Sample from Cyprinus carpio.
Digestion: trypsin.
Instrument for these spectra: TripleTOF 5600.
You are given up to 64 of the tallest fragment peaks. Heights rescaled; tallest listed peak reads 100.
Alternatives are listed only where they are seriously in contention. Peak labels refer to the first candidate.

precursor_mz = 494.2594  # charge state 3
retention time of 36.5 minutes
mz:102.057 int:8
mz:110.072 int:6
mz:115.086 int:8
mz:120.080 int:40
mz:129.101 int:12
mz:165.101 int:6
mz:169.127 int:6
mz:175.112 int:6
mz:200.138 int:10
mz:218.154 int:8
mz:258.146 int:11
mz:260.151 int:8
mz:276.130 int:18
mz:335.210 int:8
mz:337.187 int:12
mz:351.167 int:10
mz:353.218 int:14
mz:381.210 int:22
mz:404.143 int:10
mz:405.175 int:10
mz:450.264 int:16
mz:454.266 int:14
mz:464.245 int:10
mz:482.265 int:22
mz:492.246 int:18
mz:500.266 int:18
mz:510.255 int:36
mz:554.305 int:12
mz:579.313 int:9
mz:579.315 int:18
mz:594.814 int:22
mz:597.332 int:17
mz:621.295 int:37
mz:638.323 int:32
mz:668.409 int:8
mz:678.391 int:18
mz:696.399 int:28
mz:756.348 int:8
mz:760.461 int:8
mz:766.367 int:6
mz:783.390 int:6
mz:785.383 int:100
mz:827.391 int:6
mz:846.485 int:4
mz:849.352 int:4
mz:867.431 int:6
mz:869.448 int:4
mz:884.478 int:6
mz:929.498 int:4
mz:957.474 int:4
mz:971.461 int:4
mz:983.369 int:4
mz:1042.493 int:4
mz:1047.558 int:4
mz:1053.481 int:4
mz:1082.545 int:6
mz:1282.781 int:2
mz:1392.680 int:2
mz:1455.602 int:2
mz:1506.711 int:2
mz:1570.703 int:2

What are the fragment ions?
[(218.154, "y2 +AK"), (381.210, "y3 +Y"), (510.255, "y4 +E"), (638.323, "y5 +Q"), (785.383, "y6 +F"), (258.146, "b2 +EK"), (500.266, "b4 +LE"), (597.332, "b5 +P"), (696.399, "b6 +V"), (129.101, "y1-H2O"), (200.138, "y2-H2O"), (492.246, "y4-H2O"), (621.295, "y5-NH3"), (867.431, "y7-NH3"), (353.218, "b3-H2O"), (482.265, "b4-H2O"), (579.313, "b5-H2O"), (678.391, "b6-H2O"), (1082.545, "b9-H2O"), (102.057, "a1"), (405.175, "internal FQE"), (120.080, "Imm-F")]

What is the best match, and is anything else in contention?
1. EKLEPVFQEYAK (very strong)

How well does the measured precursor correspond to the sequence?
The theoretical value, m/z 494.2609, yields a relative error of -3.1 ppm.